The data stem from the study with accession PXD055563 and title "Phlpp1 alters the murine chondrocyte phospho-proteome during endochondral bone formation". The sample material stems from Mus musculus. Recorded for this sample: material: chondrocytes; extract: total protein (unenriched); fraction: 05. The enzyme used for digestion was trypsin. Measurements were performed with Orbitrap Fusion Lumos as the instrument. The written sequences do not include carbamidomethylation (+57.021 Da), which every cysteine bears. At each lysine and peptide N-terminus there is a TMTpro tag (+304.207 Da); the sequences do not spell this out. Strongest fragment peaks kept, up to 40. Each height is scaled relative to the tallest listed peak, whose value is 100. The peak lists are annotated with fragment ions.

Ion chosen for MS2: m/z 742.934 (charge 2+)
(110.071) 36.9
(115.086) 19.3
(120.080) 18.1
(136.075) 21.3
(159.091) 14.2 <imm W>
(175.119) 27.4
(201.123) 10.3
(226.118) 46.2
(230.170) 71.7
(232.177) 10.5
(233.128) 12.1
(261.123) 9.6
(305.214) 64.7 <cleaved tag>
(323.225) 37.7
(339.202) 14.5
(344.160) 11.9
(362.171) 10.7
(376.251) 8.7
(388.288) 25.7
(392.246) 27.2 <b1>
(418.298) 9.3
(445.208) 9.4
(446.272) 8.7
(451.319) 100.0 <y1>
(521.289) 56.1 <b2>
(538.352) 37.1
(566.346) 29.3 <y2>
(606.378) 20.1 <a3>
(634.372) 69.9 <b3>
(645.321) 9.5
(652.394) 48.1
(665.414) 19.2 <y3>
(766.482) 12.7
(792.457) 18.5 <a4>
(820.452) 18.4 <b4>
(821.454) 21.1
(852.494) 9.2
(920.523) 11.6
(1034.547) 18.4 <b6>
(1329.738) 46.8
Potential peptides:
  SELWVDK | secure
PTMs: only the fixed ones
Formula: C56[13C]14H111N11[15N]4O19
Theoretical neutral mass: 1483.8532 Da
Matched intensity: 43%
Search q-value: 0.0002
Protein: Inositol 1,4,5-trisphosphate-gated calcium channel ITPR3 (Itpr3, P70227)
Position in protein: 1124-1130
Residues the ladder does not order: none